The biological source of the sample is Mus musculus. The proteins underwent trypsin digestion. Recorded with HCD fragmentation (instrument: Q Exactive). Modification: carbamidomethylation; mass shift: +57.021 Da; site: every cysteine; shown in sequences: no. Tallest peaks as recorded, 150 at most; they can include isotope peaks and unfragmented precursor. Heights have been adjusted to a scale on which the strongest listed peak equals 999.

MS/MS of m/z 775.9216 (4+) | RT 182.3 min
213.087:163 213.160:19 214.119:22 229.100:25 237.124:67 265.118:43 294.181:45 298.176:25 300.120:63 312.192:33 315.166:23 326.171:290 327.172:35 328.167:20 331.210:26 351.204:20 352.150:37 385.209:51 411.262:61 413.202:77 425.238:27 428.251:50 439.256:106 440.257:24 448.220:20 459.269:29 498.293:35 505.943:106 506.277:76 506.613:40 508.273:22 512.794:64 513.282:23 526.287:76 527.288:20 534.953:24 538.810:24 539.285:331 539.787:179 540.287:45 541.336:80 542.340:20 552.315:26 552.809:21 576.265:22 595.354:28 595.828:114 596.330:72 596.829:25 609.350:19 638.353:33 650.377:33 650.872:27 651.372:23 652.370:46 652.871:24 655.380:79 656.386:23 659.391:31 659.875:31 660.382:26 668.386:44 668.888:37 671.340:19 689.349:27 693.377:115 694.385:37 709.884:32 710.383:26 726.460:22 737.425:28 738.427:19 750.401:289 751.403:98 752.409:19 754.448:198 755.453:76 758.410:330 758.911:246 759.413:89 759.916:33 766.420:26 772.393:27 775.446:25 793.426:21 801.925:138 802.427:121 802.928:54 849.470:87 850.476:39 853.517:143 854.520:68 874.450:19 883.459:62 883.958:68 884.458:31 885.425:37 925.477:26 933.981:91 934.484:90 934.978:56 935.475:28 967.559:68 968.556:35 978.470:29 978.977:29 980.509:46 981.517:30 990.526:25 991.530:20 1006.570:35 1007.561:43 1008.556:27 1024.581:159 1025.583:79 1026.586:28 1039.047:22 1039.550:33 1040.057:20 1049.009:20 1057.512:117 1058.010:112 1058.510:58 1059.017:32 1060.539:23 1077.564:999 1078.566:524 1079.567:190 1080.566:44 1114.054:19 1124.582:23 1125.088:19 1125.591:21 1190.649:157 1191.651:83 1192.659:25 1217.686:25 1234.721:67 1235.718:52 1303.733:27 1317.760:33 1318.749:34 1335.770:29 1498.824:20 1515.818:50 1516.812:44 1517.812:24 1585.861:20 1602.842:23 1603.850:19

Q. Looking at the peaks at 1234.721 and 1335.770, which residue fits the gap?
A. Gap: 101.049 | Match: threonine (T) | Residue mass: 101.048

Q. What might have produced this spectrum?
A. KADIINVVNGPITYSPDILPMVGPHQGVR (prob. 99%)

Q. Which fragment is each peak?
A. y3 331.210 | y4 459.269 | y6 693.377 | y7 750.401 | y8 849.470 | y8^2 425.238 | y9 980.509 | y10 1077.564 | y10^2 539.285 | y11 1190.649 | y11^2 595.828 | y12 1303.733 | y12^2 652.370 | y13^2 709.884 | y14 1515.818 | y14^2 758.410 | y14^3 505.943 | y15 1602.842 | y15^2 801.925 | y15^3 534.953 | y16^2 883.459 | y17^2 933.981 | y18^2 990.526 | y19^2 1039.047 | y21^2 1124.582 | b3 315.166 | b4 428.251 | b5 541.336 | b6 655.380 | b7 754.448 | b8 853.517 | b9 967.559 | b10 1024.581 | b10^2 512.794 | b12 1234.721 | b13 1335.770 | b13^2 668.386 | b14 1498.824 | b15 1585.861 | y10-17 1060.539 | y16-18^2 874.450 | y17-17^2 925.477 | b6-17 638.353 | b7-17 737.425 | b10-18 1006.570 | b10-17 1007.561 | b11-18^2 552.315 | b11-17^2 552.809 | b12-17 1217.686 | b12-17^2 609.350 | b13-18 1317.760 | b13-17 1318.749 | b13-17^2 659.875 | int PD 213.087 | int NV 214.119 | int PM 229.100 | int TY-28 237.124 | int TY 265.118 | int PIT-18 294.181 | int SPD 300.120 | int PIT 312.192 | int PDI 326.171 | int PMV 328.167 | int TYS 352.150 | int SPDI 413.202 | int PDIL 439.256 | int PDI M+1 327.172 | int PDIL M+1 440.257 | y14^3 M+1 506.277 | y14^3 M+2 506.613 | y10^2 M+1 539.787 | y10^2 M+2 540.287 | b5 M+1 542.340 | y11^2 M+1 596.330 | y11^2 M+2 596.829 | y12^2 M+1 652.871 | b6 M+1 656.386 | b13-17^2 M+1 660.382 | b13^2 M+1 668.888 | y6 M+1 694.385 | y13^2 M+1 710.383 | b7-17 M+1 738.427 | y7 M+1 751.403 | y7 M+2 752.409 | b7 M+1 755.453 | y14^2 M+1 758.911 | y14^2 M+2 759.413 | y14^2 M+3 759.916 | y15^2 M+1 802.427 | y15^2 M+2 802.928 | y8 M+1 850.476 | b8 M+1 854.520 | y16^2 M+1 883.958 | y16^2 M+2 884.458 | y17^2 M+1 934.484 | y17^2 M+2 934.978 | y17^2 M+3 935.475 | b9 M+1 968.556 | y9 M+1 981.517 | b10-17 M+1 1008.556 | b10 M+1 1025.583 | b10 M+2 1026.586 | y19^2 M+1 1039.550 | y19^2 M+2 1040.057 | y10 M+1 1078.566 | y10 M+2 1079.567 | y10 M+3 1080.566 | y21^2 M+1 1125.088 | y21^2 M+2 1125.591 | y11 M+1 1191.651 | y11 M+2 1192.659 | b12 M+1 1235.718 | y14 M+1 1516.812 | y14 M+2 1517.812 | y15 M+1 1603.850